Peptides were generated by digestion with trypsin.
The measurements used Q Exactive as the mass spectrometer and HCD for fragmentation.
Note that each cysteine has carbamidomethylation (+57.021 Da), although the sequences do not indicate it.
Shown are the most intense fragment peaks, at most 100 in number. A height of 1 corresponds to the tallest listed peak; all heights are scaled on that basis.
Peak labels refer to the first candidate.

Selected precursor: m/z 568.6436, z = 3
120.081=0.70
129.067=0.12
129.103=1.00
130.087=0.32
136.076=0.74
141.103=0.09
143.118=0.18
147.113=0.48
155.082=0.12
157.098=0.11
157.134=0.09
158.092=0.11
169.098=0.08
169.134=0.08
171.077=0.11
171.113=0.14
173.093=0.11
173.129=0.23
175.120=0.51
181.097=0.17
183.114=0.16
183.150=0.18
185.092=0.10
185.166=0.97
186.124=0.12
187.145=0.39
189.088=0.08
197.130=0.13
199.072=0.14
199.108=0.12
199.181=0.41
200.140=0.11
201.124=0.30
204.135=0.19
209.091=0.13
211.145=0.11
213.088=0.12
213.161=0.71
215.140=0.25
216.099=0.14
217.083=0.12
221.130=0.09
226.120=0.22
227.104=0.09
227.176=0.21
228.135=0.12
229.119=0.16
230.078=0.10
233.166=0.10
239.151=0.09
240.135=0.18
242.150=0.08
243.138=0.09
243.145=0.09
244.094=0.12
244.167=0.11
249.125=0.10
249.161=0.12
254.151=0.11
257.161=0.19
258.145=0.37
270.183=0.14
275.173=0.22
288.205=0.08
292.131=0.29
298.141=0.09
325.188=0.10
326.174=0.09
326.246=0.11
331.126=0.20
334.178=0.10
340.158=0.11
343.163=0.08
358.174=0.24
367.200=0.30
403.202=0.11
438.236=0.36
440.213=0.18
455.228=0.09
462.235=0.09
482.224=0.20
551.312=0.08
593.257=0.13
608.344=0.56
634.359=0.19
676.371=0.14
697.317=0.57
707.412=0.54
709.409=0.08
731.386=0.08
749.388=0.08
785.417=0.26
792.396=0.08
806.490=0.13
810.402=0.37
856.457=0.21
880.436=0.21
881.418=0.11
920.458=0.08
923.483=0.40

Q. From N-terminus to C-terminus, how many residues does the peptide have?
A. It has 15 residues.

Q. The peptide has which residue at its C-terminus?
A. Lysine, K.

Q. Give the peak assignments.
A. 147.11 is y1 +K | 275.17 is y2 +Q | 438.24 is y3 +Y | 608.34 is y5 +GL | 707.41 is y6 +V | 731.39 is y13(2+) | 243.15 is b2 +NK | 358.17 is b3 +D | 455.23 is b4 +P | 129.10 is y1-H2O | 130.09 is y1-NH3 | 257.16 is y2-H2O | 258.15 is y2-NH3 | 226.12 is b2-NH3 | 171.08 is b3-NH3(2+) | 270.18 is int(VGL) | 325.19 is int(PLN) | 326.17 is int(DPL) | 331.13 is int(NDT) | 334.18 is int(GLY) | 343.16 is int(LND) | 440.21 is int(DPLN) | 462.24 is int(GLYQ) | 136.08 is imm. Y

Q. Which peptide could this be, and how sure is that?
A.
1. NKDPLNDTVVGLYQK - very strong
Likely interfering peptide: VLLLSQDYGK (2+, m/z 568.33): 204.14 is y2 | 213.16 is b2 | 326.25 is b3 | 367.20 is y3 | 482.22 is y4 | 697.32 is y6 | 810.40 is y7 | 923.48 is y8